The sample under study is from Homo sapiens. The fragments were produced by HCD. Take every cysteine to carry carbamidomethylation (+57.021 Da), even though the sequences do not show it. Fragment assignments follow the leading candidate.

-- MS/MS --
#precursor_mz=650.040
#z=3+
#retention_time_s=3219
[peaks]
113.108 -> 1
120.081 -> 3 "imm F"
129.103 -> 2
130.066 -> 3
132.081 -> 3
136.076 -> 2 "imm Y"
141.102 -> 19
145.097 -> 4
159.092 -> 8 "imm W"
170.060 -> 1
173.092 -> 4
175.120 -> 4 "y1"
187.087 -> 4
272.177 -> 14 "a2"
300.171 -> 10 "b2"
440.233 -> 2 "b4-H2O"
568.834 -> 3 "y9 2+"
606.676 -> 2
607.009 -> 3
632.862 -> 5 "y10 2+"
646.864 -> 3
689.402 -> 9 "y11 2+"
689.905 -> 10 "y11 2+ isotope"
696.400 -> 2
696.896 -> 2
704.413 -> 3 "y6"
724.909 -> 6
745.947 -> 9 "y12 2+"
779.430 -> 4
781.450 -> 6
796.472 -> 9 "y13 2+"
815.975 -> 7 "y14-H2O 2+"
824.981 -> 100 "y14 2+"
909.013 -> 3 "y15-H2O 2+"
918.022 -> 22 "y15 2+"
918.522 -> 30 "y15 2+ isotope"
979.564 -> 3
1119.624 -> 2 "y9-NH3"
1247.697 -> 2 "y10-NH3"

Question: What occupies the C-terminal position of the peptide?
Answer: Arginine, written R.

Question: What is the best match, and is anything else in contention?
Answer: IWGTLIQYIRPVFVSR
Conf.: 0.99

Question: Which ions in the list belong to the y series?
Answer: y1, y6, y9, y10, y11, y12, y13, y14 and y15.